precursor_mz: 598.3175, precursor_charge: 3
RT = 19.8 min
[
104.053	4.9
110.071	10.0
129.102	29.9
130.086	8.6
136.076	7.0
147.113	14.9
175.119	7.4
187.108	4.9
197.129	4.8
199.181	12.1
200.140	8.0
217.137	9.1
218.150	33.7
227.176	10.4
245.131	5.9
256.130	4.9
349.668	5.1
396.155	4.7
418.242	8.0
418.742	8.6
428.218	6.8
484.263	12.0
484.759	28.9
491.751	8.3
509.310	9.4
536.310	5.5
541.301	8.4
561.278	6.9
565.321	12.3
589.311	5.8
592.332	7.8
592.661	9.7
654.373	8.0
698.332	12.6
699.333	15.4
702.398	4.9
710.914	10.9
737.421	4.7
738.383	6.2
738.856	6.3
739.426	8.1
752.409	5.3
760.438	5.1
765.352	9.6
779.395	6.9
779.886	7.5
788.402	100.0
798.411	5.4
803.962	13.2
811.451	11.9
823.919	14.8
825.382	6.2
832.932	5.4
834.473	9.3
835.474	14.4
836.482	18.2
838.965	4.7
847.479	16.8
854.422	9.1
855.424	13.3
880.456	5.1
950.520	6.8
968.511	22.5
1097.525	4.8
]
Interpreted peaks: 147.113 (y1 +K), 218.150 (y2 +A), 491.751 (y9++), 1097.525 (y10 +D), 811.451 (b7), 788.402 (b14++), 823.919 (b15++ +A), 129.102 (y1-H2O), 130.086 (y1-NH3), 200.140 (y2-H2O), 779.395 (b14-H2O++), 779.886 (b14-NH3++), 104.053 (imm M), 136.076 (imm Y)
Match: RPVMLVDSSGRVYDAK
Conf.: probable, 90%
Competing matches: none
PTMs: none; Theoretical neutral mass: 1791.9302 Da; Error: +0.3 ppm; Share of listed intensity explained: 36%; Bond coverage: 4 of 15; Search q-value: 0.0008; Protein match: PDZ/DHR/GLGF domain protein (Amuc_0175, B2ULX5); Protein positions: 93-108

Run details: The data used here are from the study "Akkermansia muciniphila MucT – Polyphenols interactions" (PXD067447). Taxonomy: Akkermansia muciniphila ATCC BAA-835. The sample: strain: MucT (ATCC BAA-835); material: cells; medium: basal medium; treatment: vehicle control; time: 12 h. Peptides were produced with trypsin as the protease. Run on Orbitrap Exploris 480, fragmented with HCD.